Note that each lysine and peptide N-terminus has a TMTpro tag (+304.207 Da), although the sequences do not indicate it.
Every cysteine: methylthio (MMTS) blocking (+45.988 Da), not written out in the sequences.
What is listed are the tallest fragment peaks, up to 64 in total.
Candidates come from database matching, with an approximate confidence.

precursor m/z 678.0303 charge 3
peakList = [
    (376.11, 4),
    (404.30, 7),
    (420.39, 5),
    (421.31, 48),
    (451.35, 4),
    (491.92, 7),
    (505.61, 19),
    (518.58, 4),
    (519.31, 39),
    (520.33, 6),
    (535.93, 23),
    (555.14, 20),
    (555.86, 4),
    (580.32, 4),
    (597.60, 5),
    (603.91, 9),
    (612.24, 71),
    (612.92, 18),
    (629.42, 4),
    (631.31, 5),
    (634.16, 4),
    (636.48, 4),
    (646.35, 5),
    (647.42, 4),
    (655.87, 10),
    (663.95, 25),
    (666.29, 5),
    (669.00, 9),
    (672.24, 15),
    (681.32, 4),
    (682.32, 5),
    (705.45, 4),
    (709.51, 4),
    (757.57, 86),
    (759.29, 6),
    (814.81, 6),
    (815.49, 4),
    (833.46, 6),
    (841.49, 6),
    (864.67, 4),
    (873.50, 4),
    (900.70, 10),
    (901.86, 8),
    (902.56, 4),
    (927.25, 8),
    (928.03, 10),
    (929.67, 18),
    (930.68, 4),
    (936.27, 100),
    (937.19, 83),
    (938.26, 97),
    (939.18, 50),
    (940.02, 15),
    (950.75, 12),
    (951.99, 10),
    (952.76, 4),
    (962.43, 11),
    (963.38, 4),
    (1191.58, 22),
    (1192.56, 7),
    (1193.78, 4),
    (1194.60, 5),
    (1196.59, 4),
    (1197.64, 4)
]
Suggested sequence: VDWQENDFSKR
Assignment confidence: near certain, 99%
Modifications: only the fixed ones | Monoisotopic mass: 2031.0671 Da | Bonds covered: 7 of 10 | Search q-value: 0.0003 | Source protein: Acetyl-CoA carboxylase 1 (ACACA, Q13085) | Residues: 267-277 | Organism: Homo sapiens
Fragment assignments:
841.49: y4
421.31: y4 2+
535.93: y6 2+
757.57: y9 2+
505.61: y9 3+
814.81: y10 2+
404.30: b1
519.31: b2
705.45: b3
833.46: b4
962.43: b5
1191.58: b7
929.67: b10 2+
672.24: precursor-H2O 3+
520.33: b2 isotope
963.38: b5 isotope
1192.56: b7 isotope

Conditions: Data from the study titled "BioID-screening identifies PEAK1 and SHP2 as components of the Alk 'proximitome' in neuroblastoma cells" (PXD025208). Sampled organism(s): Homo sapiens. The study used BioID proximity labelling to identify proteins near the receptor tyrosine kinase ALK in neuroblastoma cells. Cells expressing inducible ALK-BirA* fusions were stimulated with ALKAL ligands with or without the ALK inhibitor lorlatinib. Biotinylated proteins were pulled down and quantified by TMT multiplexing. Sample details: strain: neuroblastoma cell line expressing inducible ALK-BirA*; material: cells; extract: streptavidin pull-down of biotinylated proteins. The peptides come from proteins digested with trypsin. Acquired on Orbitrap Fusion Lumos with CID. Fragment masses are of low resolution, good to about 0.5 m/z.